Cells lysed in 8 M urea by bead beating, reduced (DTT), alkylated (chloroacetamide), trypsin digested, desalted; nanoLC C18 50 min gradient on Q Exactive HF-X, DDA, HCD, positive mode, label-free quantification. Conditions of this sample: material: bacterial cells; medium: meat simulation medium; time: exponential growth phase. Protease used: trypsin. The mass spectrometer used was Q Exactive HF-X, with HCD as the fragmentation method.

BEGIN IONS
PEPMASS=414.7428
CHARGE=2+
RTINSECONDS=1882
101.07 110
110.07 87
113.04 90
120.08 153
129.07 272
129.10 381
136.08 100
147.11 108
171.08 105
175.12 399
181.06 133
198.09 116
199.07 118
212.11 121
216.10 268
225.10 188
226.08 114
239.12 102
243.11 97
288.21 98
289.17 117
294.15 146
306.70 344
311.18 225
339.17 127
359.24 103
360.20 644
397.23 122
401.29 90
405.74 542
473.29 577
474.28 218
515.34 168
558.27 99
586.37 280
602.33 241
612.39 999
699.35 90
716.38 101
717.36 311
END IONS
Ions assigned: y1 +R (175.12), y2 +N (289.17), y3 +A (360.20), y4 +L (473.29), y5 +I (586.37), b2 +QN (243.11), b2-H2O (225.10), b2-NH3 (226.08), b3-NH3 (339.17), a1 (101.07), precursor-H2O 2+ (405.74)
Ranking:
#1 QNILANR | 0.99
Modifications: none
Precursor mass error: +11.7 ppm
Share of listed intensity explained: 37%
Bonds covered: 5 of 6
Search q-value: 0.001
From protein: Uncharacterized protein (KII88_06330, A0AB35G0M2)
Position in protein: 32-38
Species: Leuconostoc gelidum
Precursor neutral mass: 827.471 Da